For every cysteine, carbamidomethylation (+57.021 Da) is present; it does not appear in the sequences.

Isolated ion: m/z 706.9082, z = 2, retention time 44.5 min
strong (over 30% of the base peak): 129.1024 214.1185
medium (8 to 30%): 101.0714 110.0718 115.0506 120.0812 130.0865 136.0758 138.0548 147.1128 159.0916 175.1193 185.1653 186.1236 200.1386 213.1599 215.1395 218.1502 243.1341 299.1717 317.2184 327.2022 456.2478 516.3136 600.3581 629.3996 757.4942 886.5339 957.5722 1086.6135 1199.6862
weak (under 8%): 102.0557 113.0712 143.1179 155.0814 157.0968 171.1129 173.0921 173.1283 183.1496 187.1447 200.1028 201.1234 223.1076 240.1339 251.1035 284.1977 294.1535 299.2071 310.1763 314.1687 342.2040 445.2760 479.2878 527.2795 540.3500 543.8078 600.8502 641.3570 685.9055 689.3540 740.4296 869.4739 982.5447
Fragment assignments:
214.1185 b2
129.1024 y1-H2O
327.2022 b3
147.1128 y1
218.1502 y2
1086.6135 y10
243.1341 internal IE
516.3136 y5
957.5722 y9
186.1236 a2
130.0865 y1-NH3
115.0506 b1
629.3996 y6
456.2478 b4
757.4942 y7
317.2184 y3
886.5339 y8
101.0714 imm(Q)
600.3581 y11++
200.1386 y2-H2O
185.1653 internal VI-CO
1199.6862 y11
215.1395 internal IE-CO
299.1717 internal AQV
213.1599 internal VI
143.1179 internal VA-CO
201.1234 y2-NH3
299.2071 a3
445.2760 y4
171.1129 internal VA
479.2878 y9++
342.2040 internal VIE
543.8078 y10++
527.2795 b5
102.0557 imm(E)
314.1687 internal IEA
200.1028 internal AQ
Proposed peptide: (+43.01)-AVIEAEKIAQVAK (0.99)
Mods: carbamylation on the N-terminus; Error: -1.2 ppm; Share of listed intensity explained: 74%; Cleavages seen: 12 of 12; Species: Homo sapiens; Precursor neutral mass: 1411.802 Da; Residues the ladder does not order: none

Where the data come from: Species sampled: Homo sapiens. The sample: material: lung tissue; clinical group: lung squamous cell carcinoma tumor; method: label-free LC-MS/MS, Q Exactive, basic reversed-phase fractionation; fraction: bRPLC fraction 02. Protease used: trypsin. Fragmentation type: HCD.